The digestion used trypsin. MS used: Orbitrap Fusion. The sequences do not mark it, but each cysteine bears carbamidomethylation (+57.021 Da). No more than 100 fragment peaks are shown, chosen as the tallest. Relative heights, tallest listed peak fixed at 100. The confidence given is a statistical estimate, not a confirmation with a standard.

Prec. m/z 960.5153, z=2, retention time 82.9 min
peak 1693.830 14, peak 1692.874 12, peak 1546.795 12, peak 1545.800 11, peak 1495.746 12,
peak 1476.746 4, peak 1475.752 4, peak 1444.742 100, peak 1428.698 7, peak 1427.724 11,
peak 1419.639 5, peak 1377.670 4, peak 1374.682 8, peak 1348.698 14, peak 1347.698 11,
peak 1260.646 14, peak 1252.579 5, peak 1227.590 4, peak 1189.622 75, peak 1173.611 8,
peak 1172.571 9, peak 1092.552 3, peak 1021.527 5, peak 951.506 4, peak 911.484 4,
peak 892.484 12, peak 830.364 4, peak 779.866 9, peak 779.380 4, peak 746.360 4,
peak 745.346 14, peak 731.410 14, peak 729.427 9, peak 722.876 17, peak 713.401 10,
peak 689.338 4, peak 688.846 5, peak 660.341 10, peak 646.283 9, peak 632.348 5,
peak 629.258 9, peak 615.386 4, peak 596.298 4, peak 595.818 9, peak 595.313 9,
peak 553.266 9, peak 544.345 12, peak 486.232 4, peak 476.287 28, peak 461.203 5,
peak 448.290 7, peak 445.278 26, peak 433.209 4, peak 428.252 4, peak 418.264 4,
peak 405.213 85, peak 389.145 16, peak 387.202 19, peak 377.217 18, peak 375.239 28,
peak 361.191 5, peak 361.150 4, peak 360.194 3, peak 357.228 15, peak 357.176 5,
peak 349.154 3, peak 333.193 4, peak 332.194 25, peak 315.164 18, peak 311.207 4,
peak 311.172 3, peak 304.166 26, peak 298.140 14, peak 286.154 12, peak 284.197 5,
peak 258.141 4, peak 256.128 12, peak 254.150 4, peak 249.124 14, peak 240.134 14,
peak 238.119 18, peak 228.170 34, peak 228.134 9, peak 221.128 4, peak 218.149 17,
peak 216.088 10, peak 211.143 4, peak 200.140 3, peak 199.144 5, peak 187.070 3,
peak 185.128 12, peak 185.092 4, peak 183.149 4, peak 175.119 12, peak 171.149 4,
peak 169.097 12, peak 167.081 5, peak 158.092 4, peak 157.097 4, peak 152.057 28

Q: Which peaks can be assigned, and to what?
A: 218.149 y2 +AK; 332.194 y3 +N; 445.278 y4 +L; 544.345 y5 +V; 615.386 y6 +A; 729.427 y7 +N; 892.484 y8 +Y; 1021.527 y9 +E; 1092.552 y10 +A; 1189.622 y11 +P; 595.313 y11^2; 1260.646 y12 +A; 1347.698 y13 +S; 1444.742 y14 +P; 722.876 y14^2; 1545.800 y15 +T; 1692.874 y16 +F; 228.170 b2 +VK; 375.239 b3 +F; 476.287 b4 +T; 731.410 b7 +PSA; 596.298 b11^2; 688.846 b13^2 +NA; 1475.752 b14 +V; 200.140 y2-H2O; 315.164 y3-NH3; 428.252 y4-NH3; 1427.724 y14-NH3; 211.143 b2-NH3; 357.228 b3-H2O; 713.401 b7-H2O; 1173.611 b11-H2O; 448.290 a4; 951.506 precursor-H2O^2; 157.097 int(PS-CO); 167.081 int(PS-H2O); 169.097 int(AP); 185.092 int(PS); 221.128 int(FT-CO); 228.134 int(LN); 238.119 int(PSA-H2O); 240.134 int(APA); 249.124 int(FT); 256.128 int(PSA); 284.197 int(AVL); 298.140 int(PAE); 357.176 int(TPSA); 377.217 int(KFT); 433.209 int(FTPS); 461.203 int(PAEY); 646.283 int(PAEYNA); 595.818 y11^2+i; 1348.698 y13+i; 1476.746 b14+i; 1546.795 y15+i

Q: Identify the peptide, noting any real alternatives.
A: VKFTPSAPAEYNAVLNAK
Assignment confidence: very strong, 99%
Other possibilities: none close

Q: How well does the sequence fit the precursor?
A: Theoretical m/z 960.5149; mass error +0.4 ppm.